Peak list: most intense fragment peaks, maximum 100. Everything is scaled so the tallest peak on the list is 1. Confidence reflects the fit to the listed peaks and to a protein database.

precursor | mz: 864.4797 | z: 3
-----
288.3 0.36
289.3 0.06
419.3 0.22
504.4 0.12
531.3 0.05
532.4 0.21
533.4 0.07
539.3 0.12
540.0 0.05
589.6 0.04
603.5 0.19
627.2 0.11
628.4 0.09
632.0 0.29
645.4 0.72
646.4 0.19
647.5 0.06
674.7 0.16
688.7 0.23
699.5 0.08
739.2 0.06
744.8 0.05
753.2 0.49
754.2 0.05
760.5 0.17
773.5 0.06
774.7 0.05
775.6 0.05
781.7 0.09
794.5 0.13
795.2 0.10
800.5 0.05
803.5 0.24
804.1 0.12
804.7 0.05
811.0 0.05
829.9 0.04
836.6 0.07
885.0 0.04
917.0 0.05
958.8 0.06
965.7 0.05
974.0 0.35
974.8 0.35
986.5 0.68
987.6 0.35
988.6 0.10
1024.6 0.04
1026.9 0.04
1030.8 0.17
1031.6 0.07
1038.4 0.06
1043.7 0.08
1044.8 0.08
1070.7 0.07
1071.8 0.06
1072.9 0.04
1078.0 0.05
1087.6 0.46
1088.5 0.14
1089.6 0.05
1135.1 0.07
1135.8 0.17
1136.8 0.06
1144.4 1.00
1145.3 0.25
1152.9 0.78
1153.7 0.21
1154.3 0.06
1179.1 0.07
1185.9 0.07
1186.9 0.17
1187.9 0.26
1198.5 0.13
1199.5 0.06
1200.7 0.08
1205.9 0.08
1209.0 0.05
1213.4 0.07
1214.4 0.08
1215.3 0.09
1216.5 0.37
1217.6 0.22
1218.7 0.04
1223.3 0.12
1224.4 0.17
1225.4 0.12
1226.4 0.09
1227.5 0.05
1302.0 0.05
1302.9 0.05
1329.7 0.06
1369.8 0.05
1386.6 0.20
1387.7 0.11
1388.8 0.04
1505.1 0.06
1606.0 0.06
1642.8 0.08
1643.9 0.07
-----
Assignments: 288.3 = y2, 419.3 = b1, 504.4 = a2, 532.4 = b2, 533.4 = b2 iso1, 539.3 = b4^2, 603.5 = b5^2, 632.0 = b6^2, 645.4 = y5, 646.4 = y5 iso1, 688.7 = b7^2, 753.2 = b8^2, 760.5 = y6, 794.5 = b9-H2O^2, 803.5 = b9^2, 974.0 = y14^2 or b12^2, 986.5 = y8, 987.6 = y8 iso1, 1030.8 = y15^2, 1087.6 = y9, 1088.5 = y9 iso1, 1152.9 = b15^2, 1187.9 = b5-H2O, 1198.5 = y10-H2O, 1205.9 = b5, 1216.5 = y10, 1217.6 = y10 iso1, 1329.7 = y11, 1386.6 = y12, 1387.7 = y12 iso1, 1505.1 = b8, 1606.0 = b9
Match: (itraq8)-NILK(itraq8)QGIETPEDQNDLR
Certainty: 99%
Molecular formula: C97[13C]14H187N31[15N]2O37
Precursor error: -0.1 ppm
Explained intensity: 56%
Bond coverage: 11 of 16
Measured neutral mass: 2590.417 Da

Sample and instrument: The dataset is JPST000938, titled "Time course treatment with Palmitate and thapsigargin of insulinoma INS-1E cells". The biological material was derived from Rattus rattus. Conditions of this sample: material: INS-1E insulinoma cells; strain: INS-1E. Protease used: trypsin. Mass spectrometer LTQ Orbitrap Velos, fragmentation CID. Expect fragment mass errors of up to 0.5 m/z.